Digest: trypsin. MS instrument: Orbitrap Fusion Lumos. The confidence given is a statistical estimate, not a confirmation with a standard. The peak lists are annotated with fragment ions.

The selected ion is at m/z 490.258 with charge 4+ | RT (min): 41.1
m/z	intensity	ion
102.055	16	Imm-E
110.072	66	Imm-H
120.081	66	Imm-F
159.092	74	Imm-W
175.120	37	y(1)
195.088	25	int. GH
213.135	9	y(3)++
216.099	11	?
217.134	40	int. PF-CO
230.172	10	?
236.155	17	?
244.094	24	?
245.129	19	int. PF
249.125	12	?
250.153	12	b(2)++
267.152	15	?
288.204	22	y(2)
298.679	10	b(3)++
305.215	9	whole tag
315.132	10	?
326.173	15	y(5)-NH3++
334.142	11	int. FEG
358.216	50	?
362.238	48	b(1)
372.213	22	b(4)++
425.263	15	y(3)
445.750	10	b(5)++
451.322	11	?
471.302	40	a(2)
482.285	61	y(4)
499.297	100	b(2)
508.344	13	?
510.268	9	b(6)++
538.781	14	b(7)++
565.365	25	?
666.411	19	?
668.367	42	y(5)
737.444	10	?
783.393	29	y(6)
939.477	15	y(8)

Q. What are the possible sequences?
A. [TMTpro]-GHPFFEGVDWGHIR
Probability: 99%

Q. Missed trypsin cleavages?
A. Count: 0.

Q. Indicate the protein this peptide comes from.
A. Serine/threonine-protein kinase 38-like (Stk38l, Q7TSE6), residues 379 to 392.

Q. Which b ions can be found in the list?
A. b1, b2, b3, b4, b5, b6 and b7.

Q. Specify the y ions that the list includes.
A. y1, y2, y3, y4, y5, y6 and y8.